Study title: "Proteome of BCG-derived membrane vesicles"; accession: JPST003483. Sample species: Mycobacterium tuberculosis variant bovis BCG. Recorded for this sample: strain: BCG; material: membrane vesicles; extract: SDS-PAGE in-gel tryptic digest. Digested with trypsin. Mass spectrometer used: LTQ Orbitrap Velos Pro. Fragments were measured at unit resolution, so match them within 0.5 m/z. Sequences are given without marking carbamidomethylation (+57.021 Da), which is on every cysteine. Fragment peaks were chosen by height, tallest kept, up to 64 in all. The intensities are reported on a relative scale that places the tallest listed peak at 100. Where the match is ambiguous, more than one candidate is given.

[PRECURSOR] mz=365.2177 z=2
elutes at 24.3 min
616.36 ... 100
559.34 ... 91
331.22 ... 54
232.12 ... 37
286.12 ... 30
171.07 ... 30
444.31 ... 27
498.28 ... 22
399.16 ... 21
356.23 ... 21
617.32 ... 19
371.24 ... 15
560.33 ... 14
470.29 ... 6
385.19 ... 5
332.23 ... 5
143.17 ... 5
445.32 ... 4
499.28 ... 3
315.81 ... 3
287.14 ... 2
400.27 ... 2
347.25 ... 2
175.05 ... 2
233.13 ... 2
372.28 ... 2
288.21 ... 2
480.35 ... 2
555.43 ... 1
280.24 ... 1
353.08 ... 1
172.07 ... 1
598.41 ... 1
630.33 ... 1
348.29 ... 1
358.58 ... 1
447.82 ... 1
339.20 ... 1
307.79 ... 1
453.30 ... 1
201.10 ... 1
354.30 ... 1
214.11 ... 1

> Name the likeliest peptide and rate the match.
IGDLVGR - 99%

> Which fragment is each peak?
{"143.17": "a2", "171.07": "b2", "232.12": "y2", "286.12": "b3", "331.22": "y3", "356.23": "p-H2O(2+)", "371.24": "a4", "399.16": "b4", "400.27": "b4 M+1", "444.31": "y4", "445.32": "y4 M+1", "470.29": "a5", "498.28": "b5", "499.28": "b5 M+1", "559.34": "y5", "560.33": "y5 M+1", "616.36": "y6", "617.32": "y6 M+1"}

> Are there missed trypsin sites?
None were missed.

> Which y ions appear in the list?
y2, y3, y4, y5 and y6.

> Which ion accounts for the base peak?
m/z 616.36 represents y6, namely the last 6 residues (GDLVGR), charge 1+.

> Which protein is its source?
NADH-quinone oxidoreductase subunit M (nuoM, P9WIW5), residues 483 to 489.